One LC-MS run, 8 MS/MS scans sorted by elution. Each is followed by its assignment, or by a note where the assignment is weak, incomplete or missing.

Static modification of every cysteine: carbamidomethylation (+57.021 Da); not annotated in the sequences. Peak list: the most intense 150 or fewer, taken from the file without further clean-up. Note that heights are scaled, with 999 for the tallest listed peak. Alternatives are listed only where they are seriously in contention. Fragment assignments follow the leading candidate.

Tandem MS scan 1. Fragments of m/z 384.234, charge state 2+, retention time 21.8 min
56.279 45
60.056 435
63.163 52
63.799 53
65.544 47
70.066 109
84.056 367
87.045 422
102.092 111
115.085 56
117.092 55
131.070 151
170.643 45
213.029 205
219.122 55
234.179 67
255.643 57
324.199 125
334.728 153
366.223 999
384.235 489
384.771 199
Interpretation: no reliable match

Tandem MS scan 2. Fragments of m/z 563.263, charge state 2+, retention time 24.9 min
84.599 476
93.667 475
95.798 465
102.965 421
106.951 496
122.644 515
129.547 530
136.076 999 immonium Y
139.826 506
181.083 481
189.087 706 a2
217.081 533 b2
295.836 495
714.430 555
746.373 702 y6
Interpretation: SEYNDQLTR, 0.60

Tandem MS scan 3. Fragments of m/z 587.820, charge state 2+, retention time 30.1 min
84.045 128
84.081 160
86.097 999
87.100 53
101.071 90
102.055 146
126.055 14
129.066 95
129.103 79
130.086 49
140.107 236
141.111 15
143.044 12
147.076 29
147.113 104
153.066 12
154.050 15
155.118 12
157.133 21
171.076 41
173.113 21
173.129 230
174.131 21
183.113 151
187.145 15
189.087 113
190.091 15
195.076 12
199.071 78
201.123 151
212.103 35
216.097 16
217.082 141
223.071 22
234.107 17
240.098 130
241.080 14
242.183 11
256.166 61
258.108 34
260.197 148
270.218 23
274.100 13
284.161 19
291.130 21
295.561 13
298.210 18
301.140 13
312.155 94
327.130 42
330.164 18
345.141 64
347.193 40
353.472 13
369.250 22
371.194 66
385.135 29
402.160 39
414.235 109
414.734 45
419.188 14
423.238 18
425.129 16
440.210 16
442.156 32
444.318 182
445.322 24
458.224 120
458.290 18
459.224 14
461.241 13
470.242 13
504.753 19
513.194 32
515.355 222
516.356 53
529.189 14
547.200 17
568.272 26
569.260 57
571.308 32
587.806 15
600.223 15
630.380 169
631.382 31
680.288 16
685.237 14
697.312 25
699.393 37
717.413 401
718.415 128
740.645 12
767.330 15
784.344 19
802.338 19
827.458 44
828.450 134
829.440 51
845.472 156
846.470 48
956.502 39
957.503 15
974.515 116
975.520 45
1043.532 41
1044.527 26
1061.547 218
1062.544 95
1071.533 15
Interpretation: no peptide assigned

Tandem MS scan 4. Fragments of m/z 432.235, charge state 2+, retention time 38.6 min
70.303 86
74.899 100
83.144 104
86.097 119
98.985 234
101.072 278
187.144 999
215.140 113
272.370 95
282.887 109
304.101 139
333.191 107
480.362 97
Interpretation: no reliable match

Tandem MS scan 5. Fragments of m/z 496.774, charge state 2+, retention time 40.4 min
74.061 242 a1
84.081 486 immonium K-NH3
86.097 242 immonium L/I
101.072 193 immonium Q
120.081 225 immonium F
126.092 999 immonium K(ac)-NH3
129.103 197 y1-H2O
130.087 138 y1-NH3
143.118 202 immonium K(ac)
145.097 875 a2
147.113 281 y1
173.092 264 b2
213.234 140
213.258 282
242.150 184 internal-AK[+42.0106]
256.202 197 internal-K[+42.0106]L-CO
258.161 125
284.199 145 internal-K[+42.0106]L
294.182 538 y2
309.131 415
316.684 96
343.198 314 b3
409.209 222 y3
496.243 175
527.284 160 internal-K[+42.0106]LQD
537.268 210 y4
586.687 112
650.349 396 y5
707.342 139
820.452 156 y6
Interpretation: TAK[+42.0106]LQDFK, 0.95
Protein's organism: Mus musculus

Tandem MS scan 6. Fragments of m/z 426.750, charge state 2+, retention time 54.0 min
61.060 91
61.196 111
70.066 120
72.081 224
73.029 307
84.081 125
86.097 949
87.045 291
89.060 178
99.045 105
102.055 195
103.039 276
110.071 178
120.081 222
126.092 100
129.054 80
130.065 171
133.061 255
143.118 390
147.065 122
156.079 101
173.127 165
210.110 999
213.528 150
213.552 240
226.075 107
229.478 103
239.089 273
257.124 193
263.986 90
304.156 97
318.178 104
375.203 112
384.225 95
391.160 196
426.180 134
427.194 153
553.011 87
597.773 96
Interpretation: not identified

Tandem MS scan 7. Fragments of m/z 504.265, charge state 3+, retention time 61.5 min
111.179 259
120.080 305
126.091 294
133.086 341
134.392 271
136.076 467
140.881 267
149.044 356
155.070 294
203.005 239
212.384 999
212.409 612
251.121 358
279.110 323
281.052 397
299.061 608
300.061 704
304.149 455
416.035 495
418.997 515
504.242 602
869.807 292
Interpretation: unidentified

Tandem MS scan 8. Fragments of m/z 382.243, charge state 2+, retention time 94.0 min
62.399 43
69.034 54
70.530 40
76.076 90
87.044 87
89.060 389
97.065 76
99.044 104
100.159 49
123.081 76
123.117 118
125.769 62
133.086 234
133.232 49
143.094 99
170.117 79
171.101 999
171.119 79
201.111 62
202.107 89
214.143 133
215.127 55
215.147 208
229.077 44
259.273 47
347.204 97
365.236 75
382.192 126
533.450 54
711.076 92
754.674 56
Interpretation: unidentified

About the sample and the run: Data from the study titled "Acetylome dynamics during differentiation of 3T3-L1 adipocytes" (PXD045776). Species: Mus musculus. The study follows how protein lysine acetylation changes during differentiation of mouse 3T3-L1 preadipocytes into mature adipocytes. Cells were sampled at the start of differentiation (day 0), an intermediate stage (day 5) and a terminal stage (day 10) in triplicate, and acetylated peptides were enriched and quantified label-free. Recorded for this sample: strain: 3T3-L1; material: differentiating adipocyte cells; extract: acetyl-lysine peptide immunoaffinity enrichment. Digestion was done with trypsin. The mass spectrometer used for acquisition was Q Exactive HF.